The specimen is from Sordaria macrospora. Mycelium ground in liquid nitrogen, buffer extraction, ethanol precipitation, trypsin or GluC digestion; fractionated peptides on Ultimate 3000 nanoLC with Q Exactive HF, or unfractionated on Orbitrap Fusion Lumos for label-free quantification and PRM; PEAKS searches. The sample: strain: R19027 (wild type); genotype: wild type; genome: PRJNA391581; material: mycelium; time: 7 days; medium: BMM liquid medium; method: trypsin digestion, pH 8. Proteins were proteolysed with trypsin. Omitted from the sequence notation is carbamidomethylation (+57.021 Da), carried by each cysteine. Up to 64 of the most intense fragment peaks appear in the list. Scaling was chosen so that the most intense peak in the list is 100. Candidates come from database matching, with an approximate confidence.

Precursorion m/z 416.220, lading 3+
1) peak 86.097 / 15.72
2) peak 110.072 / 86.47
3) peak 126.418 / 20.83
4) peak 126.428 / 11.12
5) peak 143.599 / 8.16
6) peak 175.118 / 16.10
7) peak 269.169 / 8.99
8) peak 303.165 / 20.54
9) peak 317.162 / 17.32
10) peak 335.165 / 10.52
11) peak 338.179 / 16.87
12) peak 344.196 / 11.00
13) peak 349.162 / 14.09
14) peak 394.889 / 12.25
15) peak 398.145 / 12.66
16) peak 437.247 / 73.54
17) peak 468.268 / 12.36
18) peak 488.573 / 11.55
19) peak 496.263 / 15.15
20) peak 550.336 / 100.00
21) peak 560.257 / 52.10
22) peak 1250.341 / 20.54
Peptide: M[Oxidation]RGQAHIVYR
Est. probability: 99%
Runners-up: none
Modified residues: oxidation on M1
Chemical formula: C53H87N19O14S
From protein: RRM domain-containing protein (SMACR_04840, A0A8S8ZRJ9)
Location: 64-73
Organism: Sordaria macrospora
Observed mass: 1245.638 Da
Residues the ladder does not order: M1-A5
Peak annotations: 86.097 imm(L/I); 110.072 imm(H); 175.118 y1; 338.179 y2; 344.196 y5++; 349.162 b6++; 394.889 parent-CH4SO+++; 437.247 y3; 496.263 b5-CH4SO; 550.336 y4; 560.257 b5